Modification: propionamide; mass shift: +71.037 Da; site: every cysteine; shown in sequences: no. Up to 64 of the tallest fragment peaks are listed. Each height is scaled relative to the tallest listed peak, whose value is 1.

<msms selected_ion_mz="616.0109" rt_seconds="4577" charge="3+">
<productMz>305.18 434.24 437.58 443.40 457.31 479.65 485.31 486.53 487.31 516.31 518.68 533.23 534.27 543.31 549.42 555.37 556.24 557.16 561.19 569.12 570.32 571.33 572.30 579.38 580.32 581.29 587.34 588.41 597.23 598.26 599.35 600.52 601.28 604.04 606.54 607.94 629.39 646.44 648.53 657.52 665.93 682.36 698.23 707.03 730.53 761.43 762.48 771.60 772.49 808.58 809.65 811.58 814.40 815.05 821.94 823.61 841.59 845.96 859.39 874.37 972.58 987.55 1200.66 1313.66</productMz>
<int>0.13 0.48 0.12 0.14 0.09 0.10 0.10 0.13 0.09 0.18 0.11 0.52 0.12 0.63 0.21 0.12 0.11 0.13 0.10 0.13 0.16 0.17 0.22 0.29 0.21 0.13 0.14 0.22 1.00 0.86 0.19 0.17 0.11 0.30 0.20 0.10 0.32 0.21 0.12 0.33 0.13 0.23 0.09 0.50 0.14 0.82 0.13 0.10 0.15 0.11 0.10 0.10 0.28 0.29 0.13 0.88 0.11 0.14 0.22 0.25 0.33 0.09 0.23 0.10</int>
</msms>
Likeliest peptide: LSPAFLTELIDLVETGK
How sure: near certain
Close rivals: none
Calculated mass: 1845.0135 Da
Share of listed intensity explained: 48%
Cleavages seen: 11 of 16
Order not shown by the fragments: L1-S2, P3-F5, T7-E8, G16-K17
Fragment assignments: 305.18 -> y3; 434.24 -> y4; 516.31 -> b5; 533.23 -> y5; 534.27 -> y5 isotope; 543.31 -> b10++; 629.39 -> b6; 646.44 -> y6; 648.53 -> b12-H2O++; 657.52 -> b12++; 665.93 -> y12++; 707.03 -> b13++; 730.53 -> b7 or y13-H2O++; 761.43 -> y7; 762.48 -> y7 isotope; 771.60 -> b14++; 821.94 -> b15++; 823.61 -> y15++; 859.39 -> b8; 874.37 -> y8; 972.58 -> b9; 987.55 -> y9; 1200.66 -> b11; 1313.66 -> b12

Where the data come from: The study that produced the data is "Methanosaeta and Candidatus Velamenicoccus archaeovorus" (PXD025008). Sample details: run type: fraction series; organism: Methanosaeta and Candidatus Velamenicoccus archaeovorus (enrichment culture); material: cells; medium: methanogenic medium with limonene as carbon source; extract: 10 000 S pellet (10kS cells); fraction: gel slice 02. Cleaved with trypsin. Acquisition: CID on LTQ Orbitrap Velos. Fragments were measured at unit resolution, so match them within 0.5 m/z.